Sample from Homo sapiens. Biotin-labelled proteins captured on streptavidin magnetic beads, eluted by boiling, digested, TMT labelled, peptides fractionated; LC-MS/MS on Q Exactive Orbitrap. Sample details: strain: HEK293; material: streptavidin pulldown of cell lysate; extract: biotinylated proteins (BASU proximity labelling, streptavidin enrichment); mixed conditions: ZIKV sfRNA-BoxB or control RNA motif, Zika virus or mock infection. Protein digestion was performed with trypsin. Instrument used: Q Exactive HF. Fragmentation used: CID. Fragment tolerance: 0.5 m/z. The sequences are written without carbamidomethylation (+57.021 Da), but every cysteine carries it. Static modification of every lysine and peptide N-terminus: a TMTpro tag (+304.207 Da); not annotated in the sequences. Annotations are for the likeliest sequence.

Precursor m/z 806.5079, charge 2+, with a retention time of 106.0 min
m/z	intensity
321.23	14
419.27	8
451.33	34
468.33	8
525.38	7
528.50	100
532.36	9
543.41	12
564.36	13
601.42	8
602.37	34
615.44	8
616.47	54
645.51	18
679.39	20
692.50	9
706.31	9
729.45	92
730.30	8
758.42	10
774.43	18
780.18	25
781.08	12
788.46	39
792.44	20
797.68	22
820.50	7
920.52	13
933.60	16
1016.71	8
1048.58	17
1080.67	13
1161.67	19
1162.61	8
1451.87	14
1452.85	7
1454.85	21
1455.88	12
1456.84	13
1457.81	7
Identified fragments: 419.27: b1+ | 451.33: y1+ | 532.36: b2+ | 564.36: y2+ | 679.39: b3+ | 692.50: y3+ | 774.43: b4-H2O+ | 792.44: b4+ | 797.68: precursor-H2O++ | 820.50: y4+ | 920.52: b5+ | 933.60: y5+ | 1048.58: b6+ | 1080.67: y6+ | 1161.67: b7+ | 1162.61: b7+ iso1
Interpretation: NLFIQQIK
Match probability: 99%
Next best: none in contention
PTMs: only the fixed ones
Molecular formula: C63[13C]14H128N14[15N]4O18
Matched intensity: 31%
Backbone bonds with an ion: 7 of 7
Precursor neutral mass: 1611.001 Da
Order not shown by the fragments: none